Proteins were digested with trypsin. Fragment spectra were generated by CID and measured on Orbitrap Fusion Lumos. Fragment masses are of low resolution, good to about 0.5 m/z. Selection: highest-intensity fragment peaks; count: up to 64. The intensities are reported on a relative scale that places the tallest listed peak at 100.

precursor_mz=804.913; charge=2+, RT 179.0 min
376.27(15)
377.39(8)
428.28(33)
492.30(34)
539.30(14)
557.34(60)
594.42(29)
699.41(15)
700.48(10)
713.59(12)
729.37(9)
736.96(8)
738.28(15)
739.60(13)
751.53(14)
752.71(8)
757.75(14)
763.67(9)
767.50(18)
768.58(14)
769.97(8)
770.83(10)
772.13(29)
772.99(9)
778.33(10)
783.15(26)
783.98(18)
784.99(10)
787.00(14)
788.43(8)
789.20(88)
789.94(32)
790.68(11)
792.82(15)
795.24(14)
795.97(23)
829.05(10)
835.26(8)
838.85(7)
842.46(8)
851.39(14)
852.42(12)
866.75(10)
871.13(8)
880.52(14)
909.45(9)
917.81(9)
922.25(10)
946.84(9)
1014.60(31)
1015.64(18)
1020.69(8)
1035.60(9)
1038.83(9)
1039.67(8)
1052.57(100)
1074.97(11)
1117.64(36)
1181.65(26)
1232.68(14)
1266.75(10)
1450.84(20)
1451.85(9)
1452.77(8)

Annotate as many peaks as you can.
y4 428.28
y5 557.34
y7 729.37
y8 842.46
y10 1117.64
y11 1232.68
b2 492.30
b4 767.50
b5 880.52
b7 1052.57
b8 1181.65
y5-18 539.30
b7-17 1035.60
precursor-18^2+ 795.97

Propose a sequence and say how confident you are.
[+229.1629]-FDFQIGDEPVGR
Certainty: very high, 99%

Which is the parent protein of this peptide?
Peptidyl-prolyl cis-trans isomerase B (Ppib, P24368), residues 48 to 59.

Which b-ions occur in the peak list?
b2, b4, b5, b7 and b8.

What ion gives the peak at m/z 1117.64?
At m/z 1117.64 the ion is y10, which denotes the last 10 residues (FQIGDEPVGR), charge 1+.